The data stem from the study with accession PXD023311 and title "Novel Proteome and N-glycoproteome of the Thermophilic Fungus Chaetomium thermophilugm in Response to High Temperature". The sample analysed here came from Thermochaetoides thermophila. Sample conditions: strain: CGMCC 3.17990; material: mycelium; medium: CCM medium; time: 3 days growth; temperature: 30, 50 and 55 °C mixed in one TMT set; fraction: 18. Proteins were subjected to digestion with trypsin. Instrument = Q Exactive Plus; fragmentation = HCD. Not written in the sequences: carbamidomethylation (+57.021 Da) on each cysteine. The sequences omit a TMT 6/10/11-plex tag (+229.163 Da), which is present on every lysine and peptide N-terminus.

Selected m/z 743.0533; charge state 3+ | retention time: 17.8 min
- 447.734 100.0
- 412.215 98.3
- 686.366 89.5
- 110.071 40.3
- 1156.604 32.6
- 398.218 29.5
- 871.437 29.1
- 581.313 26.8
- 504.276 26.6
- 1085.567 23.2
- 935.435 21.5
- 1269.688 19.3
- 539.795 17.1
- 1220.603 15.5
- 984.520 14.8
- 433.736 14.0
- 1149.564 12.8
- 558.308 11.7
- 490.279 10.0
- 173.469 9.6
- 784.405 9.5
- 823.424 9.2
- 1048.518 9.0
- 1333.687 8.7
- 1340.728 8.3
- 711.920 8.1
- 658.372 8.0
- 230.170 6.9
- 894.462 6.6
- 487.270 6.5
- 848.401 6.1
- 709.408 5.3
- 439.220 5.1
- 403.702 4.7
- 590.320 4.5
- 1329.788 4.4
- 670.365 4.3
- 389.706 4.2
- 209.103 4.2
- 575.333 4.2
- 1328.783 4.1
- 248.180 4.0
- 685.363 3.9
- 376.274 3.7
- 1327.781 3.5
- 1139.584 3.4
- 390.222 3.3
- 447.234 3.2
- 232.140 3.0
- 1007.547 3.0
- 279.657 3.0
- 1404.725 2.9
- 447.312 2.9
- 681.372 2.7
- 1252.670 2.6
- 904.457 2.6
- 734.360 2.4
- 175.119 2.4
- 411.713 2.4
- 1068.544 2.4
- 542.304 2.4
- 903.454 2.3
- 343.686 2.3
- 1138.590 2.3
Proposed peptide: EQAQHAIATLSNQNLM[Oxidation]GR
Confidence in the match: high, 99%
Lower-ranked matches: none found
Calculated mass: 2226.1378 Da | Precursor mass error: +0.1 ppm | Cleavages seen: 13 of 17 | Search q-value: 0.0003 | Protein match: RRM domain-containing protein (CTHT_0048550, G0SB16) | Species: Chaetomium thermophilum | Precursor neutral mass: 2226.138 Da
Fragment ions: {"110.07": "H immonium", "175.12": "y1", "209.10": "int(HA)", "230.17": "tag ion", "232.14": "y2", "403.70": "b5-NH3 2+", "412.22": "b5 2+", "439.22": "b6-NH3 2+", "447.73": "b6 2+", "487.27": "b2", "504.28": "b7 2+", "539.80": "b8 2+", "542.30": "y5-CH4SO", "558.31": "b3", "581.31": "b9-H2O 2+", "590.32": "b9 2+", "658.37": "a4", "670.37": "y6-CH4SO", "681.37": "b11-H2O 2+", "686.37": "b4", "734.36": "y6", "784.41": "y7-CH4SO", "823.42": "b5", "848.40": "y7", "871.44": "y8-CH4SO", "894.46": "b6", "935.44": "y8", "984.52": "y9-CH4SO", "1007.55": "b7", "1048.52": "y9", "1085.57": "y10-CH4SO", "1149.56": "y10", "1156.60": "y11-CH4SO", "1220.60": "y11", "1269.69": "y12-CH4SO", "1333.69": "y12", "1340.73": "y13-CH4SO", "1404.73": "y13"}